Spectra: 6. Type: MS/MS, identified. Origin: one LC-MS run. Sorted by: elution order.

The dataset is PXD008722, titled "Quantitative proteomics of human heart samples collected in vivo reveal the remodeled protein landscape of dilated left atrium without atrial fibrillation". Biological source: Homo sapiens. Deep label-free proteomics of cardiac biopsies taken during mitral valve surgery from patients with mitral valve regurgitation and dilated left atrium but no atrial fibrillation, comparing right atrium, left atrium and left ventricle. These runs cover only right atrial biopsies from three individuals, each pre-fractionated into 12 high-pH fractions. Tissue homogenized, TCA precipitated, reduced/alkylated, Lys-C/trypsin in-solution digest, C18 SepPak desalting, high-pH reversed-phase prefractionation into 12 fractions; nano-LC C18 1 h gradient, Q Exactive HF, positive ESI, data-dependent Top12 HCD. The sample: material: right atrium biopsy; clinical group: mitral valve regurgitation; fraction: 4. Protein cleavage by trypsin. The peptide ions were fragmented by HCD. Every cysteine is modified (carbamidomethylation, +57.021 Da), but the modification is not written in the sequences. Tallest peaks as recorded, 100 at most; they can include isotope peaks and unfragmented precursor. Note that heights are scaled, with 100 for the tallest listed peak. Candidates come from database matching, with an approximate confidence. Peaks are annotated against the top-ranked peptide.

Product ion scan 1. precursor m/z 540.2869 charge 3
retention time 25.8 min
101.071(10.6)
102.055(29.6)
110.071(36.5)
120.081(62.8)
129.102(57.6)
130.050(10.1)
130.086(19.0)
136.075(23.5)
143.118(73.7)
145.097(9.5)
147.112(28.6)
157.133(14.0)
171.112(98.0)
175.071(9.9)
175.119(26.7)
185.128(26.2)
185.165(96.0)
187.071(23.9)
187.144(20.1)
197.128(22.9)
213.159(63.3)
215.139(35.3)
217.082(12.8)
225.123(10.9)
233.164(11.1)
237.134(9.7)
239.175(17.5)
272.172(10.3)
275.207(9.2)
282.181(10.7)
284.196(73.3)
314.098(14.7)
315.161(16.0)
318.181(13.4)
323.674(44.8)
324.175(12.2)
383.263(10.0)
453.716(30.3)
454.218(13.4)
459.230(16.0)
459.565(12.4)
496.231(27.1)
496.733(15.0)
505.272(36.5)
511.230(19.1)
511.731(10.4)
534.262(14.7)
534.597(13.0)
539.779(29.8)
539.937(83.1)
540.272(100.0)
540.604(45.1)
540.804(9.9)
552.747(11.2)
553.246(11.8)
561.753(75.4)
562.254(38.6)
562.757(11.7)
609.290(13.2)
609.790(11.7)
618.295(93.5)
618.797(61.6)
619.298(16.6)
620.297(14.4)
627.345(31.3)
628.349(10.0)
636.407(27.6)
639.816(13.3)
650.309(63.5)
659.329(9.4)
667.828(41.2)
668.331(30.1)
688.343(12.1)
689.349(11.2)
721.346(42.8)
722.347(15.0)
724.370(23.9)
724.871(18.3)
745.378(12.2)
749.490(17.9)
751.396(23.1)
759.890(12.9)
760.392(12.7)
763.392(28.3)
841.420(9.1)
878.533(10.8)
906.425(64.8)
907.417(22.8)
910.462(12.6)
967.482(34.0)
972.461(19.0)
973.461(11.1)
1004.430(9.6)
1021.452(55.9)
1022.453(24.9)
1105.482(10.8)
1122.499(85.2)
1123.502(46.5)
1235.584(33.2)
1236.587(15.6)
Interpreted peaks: imm Q (101.07) | y1-H2O (129.10) | y1-NH3 (130.09) | a2 (143.12) | y1 (147.11) | int(AL-CO) (157.13) | b2 (171.11) | int(AL) (185.13) | int(LV-CO) (185.17) | int(IT-CO) (187.14) | int(IT-H2O) (197.13) | int(LV) (213.16) | int(IT) (215.14) | int(TD) (217.08) | b3 (284.20) | b4 (383.26) | y8++ (453.72) | y8++ isotope (454.22) | y4 (505.27) | y9++ (511.23) | y9++ isotope (511.73) | y10-H2O++ (552.75) | y10-NH3++ (553.25) | y10++ (561.75) | y10++ isotope (562.25) | y10++ 2nd isotope (562.76) | y11-H2O++ (609.29) | y11-H2O++ isotope (609.79) | y11++ (618.30) | y11++ isotope (618.80) | y11++ 2nd isotope (619.30) | y12++ (667.83) | y12++ isotope (668.33) | y6 (721.35) | y6 isotope (722.35) | y13++ (724.37) | y13++ isotope (724.87) | y14++ (759.89) | y14++ isotope (760.39) | y8 (906.43) | y9-NH3 (1004.43) | y9 (1021.45) | y9 isotope (1022.45) | y10-NH3 (1105.48) | y10 (1122.50) | y10 isotope (1123.50) | y11 (1235.58) | y11 isotope (1236.59)
Putative IDs:
1) VALVITDGQTDSRDK via the M+1 peak	very high, 99%
Theoretical neutral mass: 1616.8370 Da
Protein match: Collagen alpha-1(XXVIII) chain (COL28A1, Q2UY09)
Location: 898-912
Organism: Homo sapiens

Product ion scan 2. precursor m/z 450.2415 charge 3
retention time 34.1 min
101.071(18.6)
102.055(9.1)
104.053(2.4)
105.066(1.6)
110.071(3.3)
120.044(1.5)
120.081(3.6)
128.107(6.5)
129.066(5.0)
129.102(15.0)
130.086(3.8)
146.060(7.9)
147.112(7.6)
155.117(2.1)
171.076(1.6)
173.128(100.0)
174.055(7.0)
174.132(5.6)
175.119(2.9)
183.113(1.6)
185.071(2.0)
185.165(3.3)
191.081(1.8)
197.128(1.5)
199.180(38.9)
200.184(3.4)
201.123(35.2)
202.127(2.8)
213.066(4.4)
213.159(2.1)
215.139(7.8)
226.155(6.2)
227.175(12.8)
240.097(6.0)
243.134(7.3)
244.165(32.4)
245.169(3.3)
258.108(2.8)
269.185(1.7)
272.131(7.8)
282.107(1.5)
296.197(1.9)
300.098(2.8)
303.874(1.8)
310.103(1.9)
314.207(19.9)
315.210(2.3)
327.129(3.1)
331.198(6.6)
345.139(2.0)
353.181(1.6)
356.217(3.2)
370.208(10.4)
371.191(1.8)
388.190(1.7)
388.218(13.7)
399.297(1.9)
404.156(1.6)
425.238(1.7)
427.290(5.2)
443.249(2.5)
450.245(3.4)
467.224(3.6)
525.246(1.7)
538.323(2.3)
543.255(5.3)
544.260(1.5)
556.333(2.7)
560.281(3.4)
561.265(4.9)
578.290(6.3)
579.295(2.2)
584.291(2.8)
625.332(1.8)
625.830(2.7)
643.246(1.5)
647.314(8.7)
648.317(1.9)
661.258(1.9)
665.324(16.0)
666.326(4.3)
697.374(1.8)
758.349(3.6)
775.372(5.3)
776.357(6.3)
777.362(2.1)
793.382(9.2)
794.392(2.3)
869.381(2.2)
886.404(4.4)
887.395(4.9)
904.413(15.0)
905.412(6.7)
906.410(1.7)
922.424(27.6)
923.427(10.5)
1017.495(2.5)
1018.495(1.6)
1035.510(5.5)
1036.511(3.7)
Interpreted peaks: imm Q (101.07) | imm E (102.06) | y1-H2O (129.10) | y1-NH3 (130.09) | y1 (147.11) | a2 (173.13) | a2 isotope (174.13) | b2-H2O (183.11) | int(VI-CO) (185.17) | int(II-CO) (199.18) | int(II-CO) isotope (200.18) | b2 (201.12) | b2 isotope (202.13) | int(VI) (213.16) | int(IE-CO) (215.14) | y2-H2O (226.16) | int(II) (227.18) | int(EQ-H2O) (240.10) | int(IE) (243.13) | y2 (244.17) | y2 isotope (245.17) | int(EQ) (258.11) | b3-H2O (296.20) | b3 (314.21) | b3 isotope (315.21) | int(EQS-H2O) (327.13) | y3 (331.20) | int(EQS) (345.14) | int(IIE) (356.22) | y4-H2O (370.21) | y4-NH3 (371.19) | y7-H2O++ (388.19) | y4 (388.22) | a4 (399.30) | b4 (427.29) | b5-H2O (538.32) | b5 (556.33) | y5-H2O (560.28) | y5-NH3 (561.27) | y5 (578.29) | y5 isotope (579.30) | y6-H2O (647.31) | y6-H2O isotope (648.32) | y6 (665.32) | y6 isotope (666.33) | y7-H2O (775.37) | y7-NH3 (776.36) | y7-NH3 isotope (777.36) | y7 (793.38) | y7 isotope (794.39) | y8-H2O (904.41) | y8-H2O isotope (905.41) | y8-H2O 2nd isotope (906.41) | y8 (922.42) | y8 isotope (923.43) | y9-H2O (1017.50) | y9-H2O isotope (1018.50) | y9 (1035.51) | y9 isotope (1036.51)
Putative IDs:
1) TVIIEQSW[Trp->Kynurenin]GSPK	high, 90%
Theoretical neutral mass: 1347.7034 Da
Mass error: -0.6 ppm
Protein match: 60 kDa heat shock protein, mitochondrial (HSPD1, P10809)
Location: 61-72
Organism: Homo sapiens

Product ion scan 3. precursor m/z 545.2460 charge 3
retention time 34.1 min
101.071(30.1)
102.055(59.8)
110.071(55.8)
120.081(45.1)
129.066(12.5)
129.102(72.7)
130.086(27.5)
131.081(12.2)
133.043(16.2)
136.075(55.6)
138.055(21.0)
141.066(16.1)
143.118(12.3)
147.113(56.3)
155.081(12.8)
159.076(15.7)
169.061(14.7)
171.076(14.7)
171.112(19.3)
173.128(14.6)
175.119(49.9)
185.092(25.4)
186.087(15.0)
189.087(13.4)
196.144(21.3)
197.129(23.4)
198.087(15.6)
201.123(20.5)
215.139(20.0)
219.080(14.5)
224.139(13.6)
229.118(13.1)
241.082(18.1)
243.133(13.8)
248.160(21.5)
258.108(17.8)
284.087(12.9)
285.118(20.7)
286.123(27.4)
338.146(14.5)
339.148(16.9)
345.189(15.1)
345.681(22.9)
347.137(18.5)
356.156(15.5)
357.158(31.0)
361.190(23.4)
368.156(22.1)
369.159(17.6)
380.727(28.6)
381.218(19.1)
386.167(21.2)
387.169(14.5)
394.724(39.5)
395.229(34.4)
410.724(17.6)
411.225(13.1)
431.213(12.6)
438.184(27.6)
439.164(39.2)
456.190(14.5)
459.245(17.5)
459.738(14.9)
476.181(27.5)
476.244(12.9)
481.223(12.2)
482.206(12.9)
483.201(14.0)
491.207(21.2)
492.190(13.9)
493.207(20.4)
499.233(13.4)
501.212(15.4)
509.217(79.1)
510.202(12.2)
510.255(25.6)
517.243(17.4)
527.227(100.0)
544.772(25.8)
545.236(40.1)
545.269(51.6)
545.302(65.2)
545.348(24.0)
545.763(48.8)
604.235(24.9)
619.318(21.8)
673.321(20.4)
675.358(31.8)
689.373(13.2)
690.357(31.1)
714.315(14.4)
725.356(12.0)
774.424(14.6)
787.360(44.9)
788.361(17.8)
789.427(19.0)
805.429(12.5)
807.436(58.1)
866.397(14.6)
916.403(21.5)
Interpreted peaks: imm Q (101.07) | imm E (102.06) | imm F (120.08) | y1-H2O (129.10) | y1-NH3 (130.09) | imm Y (136.08) | y1 (147.11) | b2-CH4SO (155.08) | b2 (219.08) | y2 (248.16) | b3 (347.14) | b4 (476.18) | y4 (510.26) | b5 (604.24) | y5 (673.32) | y6 (787.36) | y6 isotope (788.36) | y7 (916.40)
Putative IDs:
1) AM[Oxidation]QEQLENYDFTK via the M+1 peak	very high, 99%
Theoretical neutral mass: 1631.7137 Da
Protein match: EH domain-containing protein 4 (EHD4, Q9H223)
Location: 361-373
Organism: Homo sapiens

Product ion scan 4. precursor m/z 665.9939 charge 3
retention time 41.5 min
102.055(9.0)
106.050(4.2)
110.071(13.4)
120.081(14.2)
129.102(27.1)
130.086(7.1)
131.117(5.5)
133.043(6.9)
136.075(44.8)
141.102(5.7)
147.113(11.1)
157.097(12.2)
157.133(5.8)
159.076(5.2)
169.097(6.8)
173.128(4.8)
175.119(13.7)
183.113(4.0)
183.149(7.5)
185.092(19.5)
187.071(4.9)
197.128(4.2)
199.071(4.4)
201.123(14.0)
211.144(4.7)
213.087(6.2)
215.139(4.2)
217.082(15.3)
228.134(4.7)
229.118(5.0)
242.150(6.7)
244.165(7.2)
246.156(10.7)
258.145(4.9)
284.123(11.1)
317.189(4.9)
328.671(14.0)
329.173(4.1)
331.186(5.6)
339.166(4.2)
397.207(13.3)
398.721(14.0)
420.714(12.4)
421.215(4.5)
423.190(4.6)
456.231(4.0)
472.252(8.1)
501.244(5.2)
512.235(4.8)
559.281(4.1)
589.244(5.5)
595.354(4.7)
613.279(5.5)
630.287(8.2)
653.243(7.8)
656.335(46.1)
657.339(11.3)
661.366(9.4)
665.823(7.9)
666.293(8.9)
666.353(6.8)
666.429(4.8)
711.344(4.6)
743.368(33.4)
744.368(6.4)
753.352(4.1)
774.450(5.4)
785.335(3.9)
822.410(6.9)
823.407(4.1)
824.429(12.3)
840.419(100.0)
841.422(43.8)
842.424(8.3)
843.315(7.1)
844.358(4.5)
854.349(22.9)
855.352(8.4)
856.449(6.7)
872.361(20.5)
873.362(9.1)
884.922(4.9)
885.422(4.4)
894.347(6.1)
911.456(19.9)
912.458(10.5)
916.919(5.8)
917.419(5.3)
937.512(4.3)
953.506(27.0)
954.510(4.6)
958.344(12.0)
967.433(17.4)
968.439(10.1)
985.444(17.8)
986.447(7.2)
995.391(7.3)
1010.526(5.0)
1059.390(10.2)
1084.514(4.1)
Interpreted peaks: imm E (102.06) | int(PA-CO) (141.10) | int(PA) (169.10) | int(SL-CO) (173.13) | y1 (175.12) | int(SL-H2O) (183.11) | a2 (185.09) | int(DT-H2O) (199.07) | int(SL) (201.12) | b2 (213.09) | int(DT) (217.08) | int(LD) (229.12) | y2 (246.16) | int(GSL) (258.15) | b3 (284.12) | y6++ (328.67) | y6++ isotope (329.17) | b4 (397.21) | y8++ (420.71) | y8++ isotope (421.22) | y9++ (456.23) | y4 (472.25) | b5 (512.24) | y5 (559.28) | b6 (613.28) | y6 (656.34) | y6 isotope (657.34) | y7 (743.37) | y7 isotope (744.37) | b8 (785.34) | y8-H2O (822.41) | y8-H2O isotope (823.41) | y8 (840.42) | y8 isotope (841.42) | y8 2nd isotope (842.42) | b9-H2O (854.35) | b9-H2O isotope (855.35) | b9 (872.36) | b9 isotope (873.36) | y9 (911.46) | y9 isotope (912.46) | b10-H2O (967.43) | b10-H2O isotope (968.44) | b10 (985.44) | b10 isotope (986.45) | y10 (1010.53) | b11 (1084.51)
Putative IDs:
1) DPALDTN[Deamidated]GSLVAPSPSPEAR via the M+1 peak	high, 90%
Theoretical neutral mass: 1993.9593 Da
Protein match: LIM domain-binding protein 3 (LDB3, O75112)
Location: 108-127
Organism: Homo sapiens

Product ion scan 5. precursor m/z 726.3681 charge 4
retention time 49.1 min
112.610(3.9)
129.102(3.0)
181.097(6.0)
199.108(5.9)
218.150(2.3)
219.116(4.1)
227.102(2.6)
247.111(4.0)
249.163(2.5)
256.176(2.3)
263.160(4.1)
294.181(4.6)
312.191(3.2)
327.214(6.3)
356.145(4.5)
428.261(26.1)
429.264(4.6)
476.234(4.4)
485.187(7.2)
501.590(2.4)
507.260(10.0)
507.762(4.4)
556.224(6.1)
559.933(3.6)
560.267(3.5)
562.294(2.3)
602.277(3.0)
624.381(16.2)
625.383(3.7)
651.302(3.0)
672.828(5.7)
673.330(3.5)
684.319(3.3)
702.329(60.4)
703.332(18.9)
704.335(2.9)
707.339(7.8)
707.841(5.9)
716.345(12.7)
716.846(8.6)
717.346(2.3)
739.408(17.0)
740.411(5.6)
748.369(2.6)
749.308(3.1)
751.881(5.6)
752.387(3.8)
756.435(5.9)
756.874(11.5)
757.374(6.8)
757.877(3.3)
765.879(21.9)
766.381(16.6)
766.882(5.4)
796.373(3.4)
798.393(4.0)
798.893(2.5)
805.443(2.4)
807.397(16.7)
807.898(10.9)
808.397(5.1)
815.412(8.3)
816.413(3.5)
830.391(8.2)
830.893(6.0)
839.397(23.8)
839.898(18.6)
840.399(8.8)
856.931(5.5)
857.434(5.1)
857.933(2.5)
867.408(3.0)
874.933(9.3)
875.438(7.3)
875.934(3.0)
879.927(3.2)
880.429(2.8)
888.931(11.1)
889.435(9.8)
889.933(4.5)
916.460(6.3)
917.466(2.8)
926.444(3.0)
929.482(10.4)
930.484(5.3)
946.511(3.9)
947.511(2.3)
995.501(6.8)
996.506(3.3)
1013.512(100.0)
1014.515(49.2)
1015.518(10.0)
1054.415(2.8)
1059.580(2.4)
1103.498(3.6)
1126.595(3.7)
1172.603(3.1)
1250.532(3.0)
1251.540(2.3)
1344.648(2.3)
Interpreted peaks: y1-H2O (129.10) | int(TP-H2O) (181.10) | int(TP) (199.11) | y2 (218.15) | int(VM[Oxidation]-CO) (219.12) | int(PE) (227.10) | int(VM[Oxidation]) (247.11) | b2 (256.18) | b5++ (263.16) | int(LPT-H2O) (294.18) | int(LPT) (312.19) | b3 (327.21) | int(PEE) (356.15) | b4 (428.26) | b4 isotope (429.26) | y4 (476.23) | int(PEEE) (485.19) | y9++ (507.26) | y9++ isotope (507.76) | int(PEEEA) (556.22) | b15+++ (559.93) | b15+++ isotope (560.27) | b6 (624.38) | b6 isotope (625.38) | b12++ (672.83) | b12++ isotope (673.33) | y6-H2O (684.32) | y6 (702.33) | y6 isotope (703.33) | y6 2nd isotope (704.34) | b13-H2O++ (707.34) | b13-H2O++ isotope (707.84) | b13++ (716.35) | b13++ isotope (716.85) | b13++ 2nd isotope (717.35) | b7 (739.41) | b7 isotope (740.41) | b14-H2O++ (756.87) | b14-H2O++ isotope (757.37) | b14-H2O++ 2nd isotope (757.88) | b14++ (765.88) | b14++ isotope (766.38) | b14++ 2nd isotope (766.88) | y7-NH3 (798.39) | y7 (815.41) | y7 isotope (816.41) | b15-H2O++ (830.39) | b15-H2O++ isotope (830.89) | b15++ (839.40) | b15++ isotope (839.90) | b15++ 2nd isotope (840.40) | b16-H2O++ (879.93) | b16-H2O++ isotope (880.43) | b16++ (888.93) | b16++ isotope (889.44) | b16++ 2nd isotope (889.93) | y8 (916.46) | y8 isotope (917.47) | b8 (929.48) | b8 isotope (930.48) | y9-H2O (995.50) | y9-H2O isotope (996.51) | y9 (1013.51) | y9 isotope (1014.52) | y9 2nd isotope (1015.52) | y10 (1126.60) | b10 (1172.60) | b12 (1344.65)
Putative IDs:
1) RVATPVDW[Trp->Kynurenin]KDGDSVM[Oxidation]VLPTIPEEEAK	high, 90%
Theoretical neutral mass: 2901.4430 Da
Mass error: +0.1 ppm
Protein match: Peroxiredoxin-6 (PRDX6, P30041)
Location: 174-199
Organism: Homo sapiens

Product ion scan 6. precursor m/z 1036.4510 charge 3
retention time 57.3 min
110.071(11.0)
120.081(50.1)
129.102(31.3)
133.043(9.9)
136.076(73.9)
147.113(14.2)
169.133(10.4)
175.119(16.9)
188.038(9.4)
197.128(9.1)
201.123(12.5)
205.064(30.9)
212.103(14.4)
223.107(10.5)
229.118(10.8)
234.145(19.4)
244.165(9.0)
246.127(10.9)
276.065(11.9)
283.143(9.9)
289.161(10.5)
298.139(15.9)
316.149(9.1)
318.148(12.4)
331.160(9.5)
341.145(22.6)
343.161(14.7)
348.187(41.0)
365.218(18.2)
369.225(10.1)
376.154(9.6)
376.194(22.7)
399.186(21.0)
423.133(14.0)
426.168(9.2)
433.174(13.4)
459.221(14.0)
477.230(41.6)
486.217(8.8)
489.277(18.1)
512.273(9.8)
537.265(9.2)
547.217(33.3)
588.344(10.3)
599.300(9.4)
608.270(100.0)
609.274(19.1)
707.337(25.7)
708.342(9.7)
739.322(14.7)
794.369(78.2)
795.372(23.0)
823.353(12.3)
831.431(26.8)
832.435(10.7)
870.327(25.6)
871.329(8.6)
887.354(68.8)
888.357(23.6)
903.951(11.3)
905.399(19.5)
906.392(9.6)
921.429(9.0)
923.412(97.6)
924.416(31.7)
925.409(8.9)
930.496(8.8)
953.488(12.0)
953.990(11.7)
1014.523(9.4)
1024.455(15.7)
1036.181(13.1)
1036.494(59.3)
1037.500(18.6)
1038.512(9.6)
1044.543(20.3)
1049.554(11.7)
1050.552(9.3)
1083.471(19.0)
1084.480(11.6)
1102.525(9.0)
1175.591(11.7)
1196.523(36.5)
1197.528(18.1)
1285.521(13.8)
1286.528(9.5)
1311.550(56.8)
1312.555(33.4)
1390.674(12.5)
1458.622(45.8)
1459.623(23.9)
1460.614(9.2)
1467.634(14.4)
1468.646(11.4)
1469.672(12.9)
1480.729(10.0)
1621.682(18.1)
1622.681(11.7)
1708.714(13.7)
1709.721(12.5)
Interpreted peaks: imm F (120.08) | y1-H2O (129.10) | imm C(cam) (133.04) | imm Y (136.08) | y1 (147.11) | int(PV-CO) (169.13) | int(PV) (197.13) | int(LS) (201.12) | b2 (205.06) | int(NP) (212.10) | int(LD) (229.12) | y2 (234.15) | int(DC) (276.07) | int(SDL-H2O) (298.14) | int(SDL) (316.15) | b3 (318.15) | y3-NH3 (331.16) | int(PNE) (341.15) | int(LDN) (343.16) | y3 (348.19) | int(M[Oxidation]LD) (376.15) | int(PVSD) (399.19) | int(FDC) (423.13) | int(YFD) (426.17) | b4 (433.17) | y4-H2O (459.22) | y4 (477.23) | int(PVSDL) (512.27) | int(PNEPV) (537.27) | b5 (547.22) | int(PVSDLS) (599.30) | y5 (608.27) | y5 isotope (609.27) | y6 (707.34) | y6 isotope (708.34) | y7 (794.37) | y7 isotope (795.37) | b8-CH4SO (823.35) | b8-NH3 (870.33) | b8-NH3 isotope (871.33) | b8 (887.35) | b8 isotope (888.36) | y8-H2O (905.40) | y8 (923.41) | y8 isotope (924.42) | b10 (1083.47) | b10 isotope (1084.48) | y10 (1196.52) | y10 isotope (1197.53) | y11 (1311.55) | y11 isotope (1312.56) | y12 (1458.62) | y12 isotope (1459.62) | y12 2nd isotope (1460.61) | b14-H2O (1467.63) | b14-H2O isotope (1468.65) | y13 (1621.68) | y13 isotope (1622.68) | y14 (1708.71) | y14 isotope (1709.72)
Putative IDs:
1) GM[Oxidation]LDNPNEPVSDLSYFDCIESVMENSK via the M+1 peak	very high, 99%
Theoretical neutral mass: 3105.3253 Da
Protein match: Talin-2 (TLN2, Q9Y4G6)
Location: 1377-1403
Organism: Homo sapiens